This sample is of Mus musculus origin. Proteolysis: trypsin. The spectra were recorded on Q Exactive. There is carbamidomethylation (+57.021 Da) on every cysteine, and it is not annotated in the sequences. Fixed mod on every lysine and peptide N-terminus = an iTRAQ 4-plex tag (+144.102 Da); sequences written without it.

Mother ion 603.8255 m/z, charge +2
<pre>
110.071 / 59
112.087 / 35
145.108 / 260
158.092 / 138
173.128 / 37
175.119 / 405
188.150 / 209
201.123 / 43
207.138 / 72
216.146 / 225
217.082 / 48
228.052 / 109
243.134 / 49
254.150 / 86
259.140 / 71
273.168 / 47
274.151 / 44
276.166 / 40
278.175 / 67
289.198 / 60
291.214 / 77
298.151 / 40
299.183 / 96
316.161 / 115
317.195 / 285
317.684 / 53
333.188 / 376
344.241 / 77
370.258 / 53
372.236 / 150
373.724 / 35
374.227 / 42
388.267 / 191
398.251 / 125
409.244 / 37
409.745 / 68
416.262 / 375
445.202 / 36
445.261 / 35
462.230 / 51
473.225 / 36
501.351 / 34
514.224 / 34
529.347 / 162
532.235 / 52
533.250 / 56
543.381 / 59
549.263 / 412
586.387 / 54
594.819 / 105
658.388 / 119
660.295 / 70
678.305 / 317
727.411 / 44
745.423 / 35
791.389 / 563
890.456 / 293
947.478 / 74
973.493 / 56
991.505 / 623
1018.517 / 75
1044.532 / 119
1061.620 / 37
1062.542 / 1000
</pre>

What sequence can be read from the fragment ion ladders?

The 2+ precursor ion, m/z 603.8255, has neutral mass 1205.636 Da.

y-ion series, C-terminus onward, starting at 19.018 (water plus a proton):
y1 175.119: +156.101 = R
y2 276.166: +101.047 = T
y3 333.188: +57.022 = G
y4 462.230: +129.042 = E
y5 549.263: +87.033 = S
y6 678.305: +129.042 = E
y7 791.389: +113.084 = L/I
y8 890.456: +99.067 = V
y9 991.505: +101.049 = T
End of the y ladder to MH+: 215.14 = A with the terminal +144.10

For the b series, read from the N-terminus and start from a proton (1.007):
b1 216.146: +215.139 = A with the terminal +144.10
b2 317.195: +101.049 = T
b3 416.262: +99.067 = V
b4 529.347: +113.085 = L/I
b5 658.388: +129.041 = E
b6 745.423: +87.035 = S

The match is ATVLESEGTR (calculated mass 1205.637 Da). The masses do not tell L from I, so that choice is not read from the ladders.

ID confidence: almost certain, 99%
Assigned peaks:
112.087	Imm-R-NH3
145.108	intact tag
158.092	y1-NH3
173.128	int TV-CO
175.119	y1
188.150	a1
201.123	int TV
216.146	b1
217.082	int ES
243.134	int LE
259.140	y2-NH3
276.166	y2
289.198	a2
299.183	b2-H2O
316.161	y3-NH3
317.195	b2
333.188	y3
388.267	a3
398.251	b3-H2O
416.262	b3
445.202	y4-NH3
462.230	y4
501.351	a4
529.347	b4
532.235	y5-NH3
549.263	y5
594.819	p-H2O^2
658.388	b5
660.295	y6-H2O
678.305	y6
727.411	b6-H2O
745.423	b6
791.389	y7
890.456	y8
973.493	y9-H2O
991.505	y9